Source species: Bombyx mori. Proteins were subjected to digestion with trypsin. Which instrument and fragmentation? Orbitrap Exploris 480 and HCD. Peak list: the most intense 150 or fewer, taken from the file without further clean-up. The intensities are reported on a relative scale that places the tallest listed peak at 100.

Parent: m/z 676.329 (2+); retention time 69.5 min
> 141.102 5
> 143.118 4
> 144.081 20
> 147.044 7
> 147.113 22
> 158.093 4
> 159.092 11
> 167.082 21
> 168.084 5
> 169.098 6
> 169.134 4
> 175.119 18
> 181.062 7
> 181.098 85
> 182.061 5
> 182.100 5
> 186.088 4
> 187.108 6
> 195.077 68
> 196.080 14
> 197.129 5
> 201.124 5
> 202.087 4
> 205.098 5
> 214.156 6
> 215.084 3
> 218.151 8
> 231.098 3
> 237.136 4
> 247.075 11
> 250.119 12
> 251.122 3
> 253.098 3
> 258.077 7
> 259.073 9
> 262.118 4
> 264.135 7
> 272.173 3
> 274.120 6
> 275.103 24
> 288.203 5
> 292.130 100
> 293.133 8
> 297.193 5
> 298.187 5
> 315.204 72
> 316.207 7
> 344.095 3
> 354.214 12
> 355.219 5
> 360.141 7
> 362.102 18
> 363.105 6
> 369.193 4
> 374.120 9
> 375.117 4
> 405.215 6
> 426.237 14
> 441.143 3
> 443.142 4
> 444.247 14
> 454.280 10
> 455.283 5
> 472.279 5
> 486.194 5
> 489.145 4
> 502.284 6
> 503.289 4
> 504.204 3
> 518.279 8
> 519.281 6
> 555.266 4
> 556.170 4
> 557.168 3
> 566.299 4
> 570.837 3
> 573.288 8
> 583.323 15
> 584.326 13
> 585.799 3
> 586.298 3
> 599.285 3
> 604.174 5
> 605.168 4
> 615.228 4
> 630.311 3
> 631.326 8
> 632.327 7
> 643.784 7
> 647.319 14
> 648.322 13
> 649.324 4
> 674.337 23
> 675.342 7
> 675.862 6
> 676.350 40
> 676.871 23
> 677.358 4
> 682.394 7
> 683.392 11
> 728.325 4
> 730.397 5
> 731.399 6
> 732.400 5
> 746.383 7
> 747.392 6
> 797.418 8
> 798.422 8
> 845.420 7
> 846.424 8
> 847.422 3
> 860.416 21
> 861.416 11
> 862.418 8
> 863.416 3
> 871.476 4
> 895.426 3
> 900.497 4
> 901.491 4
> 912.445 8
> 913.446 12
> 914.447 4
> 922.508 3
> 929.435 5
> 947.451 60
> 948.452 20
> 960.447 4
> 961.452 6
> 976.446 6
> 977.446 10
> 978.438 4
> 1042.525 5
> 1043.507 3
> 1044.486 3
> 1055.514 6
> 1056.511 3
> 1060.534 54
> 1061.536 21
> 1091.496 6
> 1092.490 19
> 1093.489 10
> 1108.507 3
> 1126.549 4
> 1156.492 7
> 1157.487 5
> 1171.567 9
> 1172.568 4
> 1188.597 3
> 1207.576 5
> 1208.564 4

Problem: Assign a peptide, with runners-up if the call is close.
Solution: YQISWTEEPAK
How sure: 99%

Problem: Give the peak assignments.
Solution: int. PA-CO = 141.102, y1 = 147.113, immonium W = 159.092, int. PA = 169.098, y2-NH3 = 201.124, y2 = 218.151, int. TE = 231.098, a2 = 264.135, b2-H2O = 274.120, b2-NH3 = 275.103, b2 = 292.130, b2 isotope = 293.133, y3-H2O = 297.193, y3 = 315.204, y3 isotope = 316.207, int. TEE = 360.141, b3 = 405.215, y4-H2O = 426.237, y4 = 444.247, y5 = 573.288, y10-H2O 2+ = 585.799, y10-H2O 2+ isotope = 586.298, y6 = 674.337, y6 isotope = 675.342, y7 = 860.416, y7 isotope = 861.416, y7 2nd isotope = 862.418, y7 3rd isotope = 863.416, y8-H2O = 929.435, y8 = 947.451, y8 isotope = 948.452, y9-H2O = 1042.525, y9-NH3 = 1043.507, y9 = 1060.534, y9 isotope = 1061.536, y10-NH3 = 1171.567, y10-NH3 isotope = 1172.568, y10 = 1188.597

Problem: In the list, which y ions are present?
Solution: y1, y2, y3, y4, y5, y6, y7, y8, y9 and y10.

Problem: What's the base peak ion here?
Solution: m/z 292.130 is assigned as b2, that is, the first 2 residues (YQ), charge 1+.

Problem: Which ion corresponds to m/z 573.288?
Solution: The peak at m/z 573.288 comes from y5, that is, the last 5 residues (EEPAK), charge 1+.

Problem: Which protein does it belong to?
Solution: Translocon-associated protein subunit delta (A0A8R2ALC6), residues 83 to 93.